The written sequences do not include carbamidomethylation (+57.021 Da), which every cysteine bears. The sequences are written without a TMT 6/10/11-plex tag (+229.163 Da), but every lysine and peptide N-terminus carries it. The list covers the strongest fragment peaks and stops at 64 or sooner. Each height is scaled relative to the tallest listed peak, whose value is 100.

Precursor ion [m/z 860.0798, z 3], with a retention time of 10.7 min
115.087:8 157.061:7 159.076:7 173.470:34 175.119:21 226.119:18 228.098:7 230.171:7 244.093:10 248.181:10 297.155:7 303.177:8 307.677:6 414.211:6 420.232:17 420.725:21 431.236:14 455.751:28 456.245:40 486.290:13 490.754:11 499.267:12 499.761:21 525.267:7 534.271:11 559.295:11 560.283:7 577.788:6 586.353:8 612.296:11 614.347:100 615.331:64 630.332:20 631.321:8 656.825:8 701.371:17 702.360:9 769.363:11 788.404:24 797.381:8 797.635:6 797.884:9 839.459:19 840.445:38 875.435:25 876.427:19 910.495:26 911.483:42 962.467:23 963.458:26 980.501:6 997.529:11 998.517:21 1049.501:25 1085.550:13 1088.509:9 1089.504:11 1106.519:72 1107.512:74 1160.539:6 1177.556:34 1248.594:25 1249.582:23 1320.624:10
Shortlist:
1. QQQPQ[+0.9840]ASSSSAAAGSSSSAAQQQR - about even, 60%
2. QQQPQASSSSAAAGSSSSAAQQQR picked at isotope +1 - less likely, 15%
3. QQQ[+0.9840]PQASSSSAAAGSSSSAAQQQR - less likely, 10%
Source protein: Class E vacuolar protein-sorting machinery protein HSE1 (CTHT_0042300, G0SAH4); Residues: 186-209; Organism: Chaetomium thermophilum; Neutral mass: 2577.218 Da
Peak identities under the best match:
159.076,int(AS)
175.119,y1
226.119,int(QP)
230.171,cleaved tag
303.177,y2
414.211,y3-NH3
431.236,y3
486.290,b2
559.295,y4
586.353,a3
614.347,b3
630.332,y5
701.371,y6
788.404,y7
840.445,b5
875.435,y8
911.483,b6
962.467,y9
980.501,b7-H2O
998.517,b7
1049.501,y10
1085.550,b8
1088.509,y11-H2O
1089.504,y11-NH3
1106.519,y11
1160.539,y12-NH3
1177.556,y12
1248.594,y13

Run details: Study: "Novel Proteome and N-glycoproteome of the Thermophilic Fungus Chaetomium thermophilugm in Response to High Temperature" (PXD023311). Taxon: Thermochaetoides thermophila. Proteins were subjected to digestion with trypsin. Fragmentation was carried out by HCD, with Q Exactive Plus as the instrument.